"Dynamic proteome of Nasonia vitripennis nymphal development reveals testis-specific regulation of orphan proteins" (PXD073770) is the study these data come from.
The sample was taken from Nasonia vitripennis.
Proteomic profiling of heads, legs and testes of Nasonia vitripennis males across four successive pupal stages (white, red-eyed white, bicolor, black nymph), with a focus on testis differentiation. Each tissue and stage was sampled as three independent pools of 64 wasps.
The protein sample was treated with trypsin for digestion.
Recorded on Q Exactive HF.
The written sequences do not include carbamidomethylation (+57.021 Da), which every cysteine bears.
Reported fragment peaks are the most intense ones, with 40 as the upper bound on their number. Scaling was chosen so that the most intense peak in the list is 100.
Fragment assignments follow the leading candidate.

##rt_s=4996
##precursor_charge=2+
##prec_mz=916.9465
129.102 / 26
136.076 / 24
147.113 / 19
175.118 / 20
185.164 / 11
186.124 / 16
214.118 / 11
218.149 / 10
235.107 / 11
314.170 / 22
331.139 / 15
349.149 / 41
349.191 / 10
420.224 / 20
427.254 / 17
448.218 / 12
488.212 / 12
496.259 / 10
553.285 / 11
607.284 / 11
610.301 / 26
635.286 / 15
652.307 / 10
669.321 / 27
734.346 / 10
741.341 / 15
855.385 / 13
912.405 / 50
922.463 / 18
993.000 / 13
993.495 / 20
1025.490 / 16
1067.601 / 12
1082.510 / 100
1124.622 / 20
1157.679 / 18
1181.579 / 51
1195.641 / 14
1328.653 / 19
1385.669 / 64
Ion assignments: y1-H2O 129.102, y1 147.113, internal NV-CO 186.124, internal NV 214.118, y2 218.149, b2 235.107, b3-H2O 331.139, b3 349.149, y3 349.191, a4 420.224, b4 448.218, b5-NH3 488.212, y4 496.259, y5 553.285, y6 610.301, b6-NH3 635.286, b6 652.307, b7-NH3 734.346, y7 741.341, y8 855.385, y9 912.405, y10 1025.490, y11 1082.510, y12 1181.579, y13 1328.653, y14 1385.669
Top candidate: FSNVGFVGLGNMGGFMAK (99%)
PTMs: none
Calculated monoisotopic mass: 1831.8749 Da
Matched intensity: 71%
Backbone bonds with an ion: 16 of 17
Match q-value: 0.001
From protein: 3-hydroxyisobutyrate dehydrogenase (A0A7M7QHM4)
Organism: Nasonia vitripennis
Precursor neutral mass: 1831.878 Da
Specificity: one end was not made by the enzyme